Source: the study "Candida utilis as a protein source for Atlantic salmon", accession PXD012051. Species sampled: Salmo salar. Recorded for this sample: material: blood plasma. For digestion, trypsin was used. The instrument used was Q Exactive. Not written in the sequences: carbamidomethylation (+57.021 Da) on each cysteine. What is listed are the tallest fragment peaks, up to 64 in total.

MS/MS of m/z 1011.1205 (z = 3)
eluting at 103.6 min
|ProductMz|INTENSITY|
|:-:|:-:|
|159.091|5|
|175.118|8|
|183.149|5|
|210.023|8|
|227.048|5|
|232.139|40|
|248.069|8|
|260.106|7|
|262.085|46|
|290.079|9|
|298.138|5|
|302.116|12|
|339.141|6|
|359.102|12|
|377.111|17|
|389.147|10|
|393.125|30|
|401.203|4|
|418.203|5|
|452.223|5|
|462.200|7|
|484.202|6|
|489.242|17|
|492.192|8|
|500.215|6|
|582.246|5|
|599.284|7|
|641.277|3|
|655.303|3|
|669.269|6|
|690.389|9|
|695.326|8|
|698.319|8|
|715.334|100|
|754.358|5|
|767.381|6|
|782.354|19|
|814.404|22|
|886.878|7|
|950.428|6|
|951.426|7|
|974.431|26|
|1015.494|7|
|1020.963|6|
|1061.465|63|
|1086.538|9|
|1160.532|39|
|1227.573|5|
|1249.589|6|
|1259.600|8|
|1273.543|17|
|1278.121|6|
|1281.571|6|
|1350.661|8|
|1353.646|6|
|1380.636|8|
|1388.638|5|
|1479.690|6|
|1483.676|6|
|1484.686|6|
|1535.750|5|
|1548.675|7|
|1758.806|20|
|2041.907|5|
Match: TCMVSGWSNHLPICEVVSCVPEAADGR (0.99)
Modified residues: only the fixed ones | Chemical formula: C126H199N37O42S4 | Matched intensity: 70% | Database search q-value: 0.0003 | From protein: Complement factor H (cfhl5, A0ABM3CBB4) | Protein positions: 146-172 | Organism: Salmo salar | Neutral mass: 3030.340 Da | Order not shown by the fragments: T1-C2, S5-L11, P12-I13, P21-E22, A24-D25
Assigned peaks: 175.118 -> y1 | 232.139 -> y2 | 418.203 -> y4 | 489.242 -> y5 | 715.334 -> y7 | 814.404 -> y8 | 974.431 -> y9 | 1061.465 -> y10 | 1160.532 -> y11 | 1259.600 -> y12 | 1388.638 -> y13 | 1548.675 -> y14 | 1758.806 -> y16 | 262.085 -> b2 | 393.125 -> b3 | 492.192 -> b4 | 1273.543 -> b11 | 1483.676 -> b13 | 886.878 -> b15²⁺ | 248.069 -> internal SC | 260.106 -> internal CV | 290.079 -> internal CE | 298.138 -> internal PEA | 339.141 -> internal SNH | 389.147 -> internal CEV | 452.223 -> internal SNHL | 484.202 -> internal PEAAD | 500.215 -> internal PICE | 599.284 -> internal PICEV | 159.091 -> imm W | 1484.686 -> b13+i